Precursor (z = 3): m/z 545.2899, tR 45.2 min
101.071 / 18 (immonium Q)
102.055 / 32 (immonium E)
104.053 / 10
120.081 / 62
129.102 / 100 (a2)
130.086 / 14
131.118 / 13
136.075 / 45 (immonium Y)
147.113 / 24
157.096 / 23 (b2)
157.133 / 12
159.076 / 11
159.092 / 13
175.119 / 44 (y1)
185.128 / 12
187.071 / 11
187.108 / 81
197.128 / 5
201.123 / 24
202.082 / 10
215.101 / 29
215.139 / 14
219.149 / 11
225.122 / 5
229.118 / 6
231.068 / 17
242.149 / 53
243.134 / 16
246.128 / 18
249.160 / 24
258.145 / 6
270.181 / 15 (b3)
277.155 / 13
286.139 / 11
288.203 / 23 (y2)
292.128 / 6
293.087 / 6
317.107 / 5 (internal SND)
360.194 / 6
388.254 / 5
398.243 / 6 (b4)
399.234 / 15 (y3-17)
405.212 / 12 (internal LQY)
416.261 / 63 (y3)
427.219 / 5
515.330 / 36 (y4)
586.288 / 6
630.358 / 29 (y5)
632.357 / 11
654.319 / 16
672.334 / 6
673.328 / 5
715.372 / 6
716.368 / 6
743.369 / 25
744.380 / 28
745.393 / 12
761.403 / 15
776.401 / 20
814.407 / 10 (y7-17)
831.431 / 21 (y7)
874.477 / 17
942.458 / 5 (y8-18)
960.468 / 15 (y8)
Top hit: GVLQYLESNDVQIR
Certainty: very high, 99%
PTMs: none; Molecular formula: C71H116N20O24; Calculated mass: 1632.8471 Da; Precursor mass error: +0.4 ppm; Matched intensity: 42%; Backbone bonds with an ion: 10 of 13; From protein: Uncharacterized protein (PCOR1329_LOCUS46596, A0ABN9UA07); Residues: 342-355; Neutral mass: 1632.848 Da; Order not shown by the fragments: G1-V2, Y5-L6, S8-N9

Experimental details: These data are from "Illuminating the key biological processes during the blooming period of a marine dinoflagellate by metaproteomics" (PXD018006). organism=Prorocentrum donghaiense. Sample conditions: material: cells (field phytoplankton); setting: coastal sea, dinoflagellate bloom area; extract: tryptic peptides, high-pH reversed-phase fraction. Proteolysis was carried out with trypsin. Mass spectrometer: Q Exactive HF. Fragmentation method: HCD.